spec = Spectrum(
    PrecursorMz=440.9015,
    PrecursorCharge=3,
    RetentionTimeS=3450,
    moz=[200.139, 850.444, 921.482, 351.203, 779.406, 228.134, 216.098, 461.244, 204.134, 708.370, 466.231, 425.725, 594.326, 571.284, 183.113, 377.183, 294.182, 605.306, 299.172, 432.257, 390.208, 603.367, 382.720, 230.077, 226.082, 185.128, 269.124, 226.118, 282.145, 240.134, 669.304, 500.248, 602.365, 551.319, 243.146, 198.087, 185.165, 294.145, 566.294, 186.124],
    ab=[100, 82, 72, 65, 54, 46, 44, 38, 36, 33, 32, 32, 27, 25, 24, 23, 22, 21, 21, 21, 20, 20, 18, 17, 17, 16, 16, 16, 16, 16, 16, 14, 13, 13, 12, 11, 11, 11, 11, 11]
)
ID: ATNLAAANKDFGK (99%)
Mods: none; Calculated mass: 1319.6834 Da; Precursor mass error: -0.5 ppm; Bonds covered: 8 of 12; Protein's organism: Chlorobaculum tepidum; Order not shown by the fragments: A1-L4, G12-K13
Fragment matches: y_2 +GK = 204.134; y_3 +F = 351.203; y_4 +D = 466.231; y_5 +K = 594.326; y_6 +N = 708.370; y_7 +A = 779.406; y_7(2+) = 390.208; y_8 +A = 850.444; y_8(2+) = 425.725; y_9 +A = 921.482; y_9(2+) = 461.244; y_2-18 = 186.124; y_11-17(2+) = 566.294; b_3-18 = 269.124; internal-LA = 185.128; internal-TN-18 = 198.087; internal-NL-28 = 200.139; internal-TN = 216.098; internal-NL = 228.134; internal-NK = 243.146; internal-NLA = 299.172

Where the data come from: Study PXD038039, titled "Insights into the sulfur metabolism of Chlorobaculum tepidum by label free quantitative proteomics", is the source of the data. The origin of the sample is Chlorobaculum tepidum TLS. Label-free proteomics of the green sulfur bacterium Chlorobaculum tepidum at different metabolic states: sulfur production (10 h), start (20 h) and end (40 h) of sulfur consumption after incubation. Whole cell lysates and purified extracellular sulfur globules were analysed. Conditions of this sample: material: whole cell lysate; time: 40 hours post incubation. Digestion was done with trypsin. These are HCD spectra.